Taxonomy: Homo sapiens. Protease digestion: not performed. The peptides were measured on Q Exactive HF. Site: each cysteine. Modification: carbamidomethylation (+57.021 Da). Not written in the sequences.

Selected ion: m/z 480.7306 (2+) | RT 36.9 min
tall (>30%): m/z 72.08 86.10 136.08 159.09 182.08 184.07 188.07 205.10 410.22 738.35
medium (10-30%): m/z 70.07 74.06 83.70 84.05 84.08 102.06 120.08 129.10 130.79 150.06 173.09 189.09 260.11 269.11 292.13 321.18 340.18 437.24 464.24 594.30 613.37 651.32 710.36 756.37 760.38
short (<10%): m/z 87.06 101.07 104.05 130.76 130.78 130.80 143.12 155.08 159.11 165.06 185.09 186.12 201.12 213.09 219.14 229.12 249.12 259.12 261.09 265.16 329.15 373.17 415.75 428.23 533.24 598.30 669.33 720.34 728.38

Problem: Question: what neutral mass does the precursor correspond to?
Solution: That works out to 959.447 Da: (m/z − 1.00728) × 2.

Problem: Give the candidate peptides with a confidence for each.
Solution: EAARPSGSW (very strong, 99%)

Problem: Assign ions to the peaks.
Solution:
| m/z | ion |
|---|---|
| 205.10 | y1+ +W |
| 292.13 | y2+ +S |
| 533.24 | y5+ +PSG |
| 760.38 | y7+ +AR |
| 428.23 | b4+ |
| 669.33 | b7+ +PSG |
| 756.37 | b8+ +S |
| 410.22 | b4-H2O+ |
| 594.30 | b6-H2O+ |
| 651.32 | b7-H2O+ |
| 738.35 | b8-H2O+ |
| 102.06 | a1+ |
| 173.09 | a2+ |
| 329.15 | int(PSGS) |
| 70.07 | imm. P |
| 84.05 | imm. E-H2O |
| 159.09 | imm. W |

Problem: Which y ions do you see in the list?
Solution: y1, y2, y5 and y7.

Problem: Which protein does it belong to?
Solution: Desmocollin-2 (DSC2, Q02487), residues 2 to 10.

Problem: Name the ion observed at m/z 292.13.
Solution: m/z 292.13 is labelled y2+, which refers to the last 2 residues (SW), charge 1+.

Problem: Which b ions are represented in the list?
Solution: b4, b7 and b8.